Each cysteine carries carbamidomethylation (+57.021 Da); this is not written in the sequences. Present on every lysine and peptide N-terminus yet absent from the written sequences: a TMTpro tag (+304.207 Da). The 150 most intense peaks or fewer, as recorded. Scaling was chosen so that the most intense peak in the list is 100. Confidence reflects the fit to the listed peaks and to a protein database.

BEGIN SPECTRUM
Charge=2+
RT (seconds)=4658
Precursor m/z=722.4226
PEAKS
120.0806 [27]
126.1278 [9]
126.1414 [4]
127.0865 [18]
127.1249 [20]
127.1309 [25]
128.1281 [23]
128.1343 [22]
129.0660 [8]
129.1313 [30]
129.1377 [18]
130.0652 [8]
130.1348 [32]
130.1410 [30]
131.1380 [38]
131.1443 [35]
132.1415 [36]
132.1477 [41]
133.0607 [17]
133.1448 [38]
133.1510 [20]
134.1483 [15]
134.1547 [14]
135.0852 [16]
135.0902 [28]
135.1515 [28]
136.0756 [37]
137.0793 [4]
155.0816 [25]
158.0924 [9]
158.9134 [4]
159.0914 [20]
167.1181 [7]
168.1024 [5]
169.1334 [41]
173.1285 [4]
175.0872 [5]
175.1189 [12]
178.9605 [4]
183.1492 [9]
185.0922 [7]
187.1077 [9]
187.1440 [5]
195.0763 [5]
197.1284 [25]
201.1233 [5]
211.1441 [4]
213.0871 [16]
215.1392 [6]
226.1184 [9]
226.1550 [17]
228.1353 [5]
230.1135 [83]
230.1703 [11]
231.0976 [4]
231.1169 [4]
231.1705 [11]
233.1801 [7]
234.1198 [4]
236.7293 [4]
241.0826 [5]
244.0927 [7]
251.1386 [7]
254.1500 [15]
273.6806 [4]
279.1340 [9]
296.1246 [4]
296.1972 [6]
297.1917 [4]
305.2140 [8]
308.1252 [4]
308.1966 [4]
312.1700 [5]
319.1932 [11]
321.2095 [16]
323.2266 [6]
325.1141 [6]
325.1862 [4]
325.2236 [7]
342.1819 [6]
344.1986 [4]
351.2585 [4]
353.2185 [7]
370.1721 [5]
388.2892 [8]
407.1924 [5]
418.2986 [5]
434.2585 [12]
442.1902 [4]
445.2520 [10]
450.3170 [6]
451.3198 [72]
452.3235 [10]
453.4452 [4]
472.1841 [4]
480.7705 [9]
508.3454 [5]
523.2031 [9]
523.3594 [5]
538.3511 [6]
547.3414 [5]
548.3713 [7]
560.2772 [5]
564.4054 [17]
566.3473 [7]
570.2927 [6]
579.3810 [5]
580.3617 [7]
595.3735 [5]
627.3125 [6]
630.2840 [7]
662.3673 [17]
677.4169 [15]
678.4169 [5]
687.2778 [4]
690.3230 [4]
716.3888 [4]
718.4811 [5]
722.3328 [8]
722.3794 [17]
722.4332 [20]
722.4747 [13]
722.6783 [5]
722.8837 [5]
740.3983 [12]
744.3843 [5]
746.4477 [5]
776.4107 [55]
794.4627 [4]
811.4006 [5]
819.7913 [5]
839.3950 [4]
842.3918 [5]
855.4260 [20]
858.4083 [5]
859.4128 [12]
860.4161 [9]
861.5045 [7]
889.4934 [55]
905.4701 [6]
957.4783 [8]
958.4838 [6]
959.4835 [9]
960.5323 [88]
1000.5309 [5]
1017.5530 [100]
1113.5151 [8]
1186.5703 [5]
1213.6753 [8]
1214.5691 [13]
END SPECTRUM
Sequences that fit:
1. EIDNLAGPVVL - 99%
Elemental formula: C59[13C]7H111N13[15N]2O20
Mass error: +0.1 ppm
Intensity explained: 44%
Protein match: Neurobeachin (Nbea, Q9EPN1)
Measured neutral mass: 1442.831 Da
Residues the ladder does not order: P8-V9, V10-L11
Annotated peaks: reporter ion = 126.1278 | reporter ion = 127.1249 | reporter ion = 127.1309 | reporter ion = 128.1281 | reporter ion = 128.1343 | reporter ion = 129.1313 | reporter ion = 129.1377 | reporter ion = 130.1348 | reporter ion = 130.1410 | reporter ion = 131.1380 | reporter ion = 131.1443 | reporter ion = 132.1415 | reporter ion = 132.1477 | reporter ion = 133.1448 | reporter ion = 133.1510 | reporter ion = 134.1483 | reporter ion = 134.1547 | reporter ion = 135.1515 | AGP internal = 226.1184 | y2 = 231.1705 | GPV internal = 254.1500 | PVV internal = 296.1972 | tag ion = 305.2140 | AGPV internal = 325.1862 | GPVV internal = 353.2185 | b1 = 434.2585 | b2 = 547.3414 | b3 = 662.3673 | b4 = 776.4107 | a5 = 861.5045 | b5 = 889.4934 | b6 = 960.5323 | b7-17 = 1000.5309 | b7 = 1017.5530 | b9 = 1213.6753

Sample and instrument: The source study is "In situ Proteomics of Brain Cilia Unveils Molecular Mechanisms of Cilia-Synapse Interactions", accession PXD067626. organism=Mus musculus. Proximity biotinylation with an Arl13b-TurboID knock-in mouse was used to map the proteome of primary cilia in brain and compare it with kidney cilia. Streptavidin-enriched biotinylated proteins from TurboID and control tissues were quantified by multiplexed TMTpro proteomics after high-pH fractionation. Conditions of this sample: extract: streptavidin-enriched biotinylated proteins; fraction: fraction 3. Proteins were digested with trypsin. Peptide fragmentation: HCD.